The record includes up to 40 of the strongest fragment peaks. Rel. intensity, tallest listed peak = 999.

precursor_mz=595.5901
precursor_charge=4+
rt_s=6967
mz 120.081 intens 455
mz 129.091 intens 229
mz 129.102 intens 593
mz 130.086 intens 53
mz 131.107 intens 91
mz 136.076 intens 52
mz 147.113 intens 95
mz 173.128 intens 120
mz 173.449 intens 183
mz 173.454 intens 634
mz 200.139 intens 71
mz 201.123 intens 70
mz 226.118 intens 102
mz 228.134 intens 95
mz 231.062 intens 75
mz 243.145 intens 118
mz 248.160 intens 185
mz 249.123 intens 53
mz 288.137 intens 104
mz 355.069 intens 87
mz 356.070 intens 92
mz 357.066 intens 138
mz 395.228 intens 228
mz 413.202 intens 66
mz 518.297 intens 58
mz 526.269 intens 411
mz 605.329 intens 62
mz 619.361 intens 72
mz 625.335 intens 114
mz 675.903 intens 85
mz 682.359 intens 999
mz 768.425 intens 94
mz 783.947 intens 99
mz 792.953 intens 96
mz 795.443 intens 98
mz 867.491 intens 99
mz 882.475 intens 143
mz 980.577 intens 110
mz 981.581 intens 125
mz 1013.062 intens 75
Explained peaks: y1 +K (147.113) | y2 +T (248.160) | y3 +F (395.228) | y4 +M (526.269) | y5 +V (625.335) | y6 +G (682.359) | y7 +L (795.443) | y8 +S (882.475) | b2 +IN (228.134) | b7 (768.425) | b8 +V (867.491) | b9 +I (980.577) | b11(2+) +KE (619.361) | b12(2+) +L (675.903) | b14(2+) +FS (792.953) | y1-H2O (129.102) | y1-NH3 (130.086) | b14-H2O(2+) (783.947) | a2 (200.139) | internal-SL-CO (173.128) | internal-SL (201.123) | internal-NK (243.145) | internal-FT (249.123) | internal-GVM (288.137) | internal-PVSE (413.202) | internal-KELF (518.297) | imm F (120.081) | b9 M+1 (981.581)
Best match: INKPVSEVIKELFSLGVMFTK
Confidence: 0.99
Mods: none
Error: +1.2 ppm
Protein's organism: Sulfurospirillum multivorans
Neutral mass: 2378.331 Da
Residues the ladder does not order: I1-N2, K3-E7, K10-E11

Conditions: Species listed for the study: Sulfurospirillum multivorans and Sulfurospirillum cavolei NBRC 109482. Conditions of this sample: material: cells; extract: crude extract, short SDS gel cleanup. The proteins underwent trypsin digestion. Instrument and fragmentation method: Orbitrap Fusion, HCD.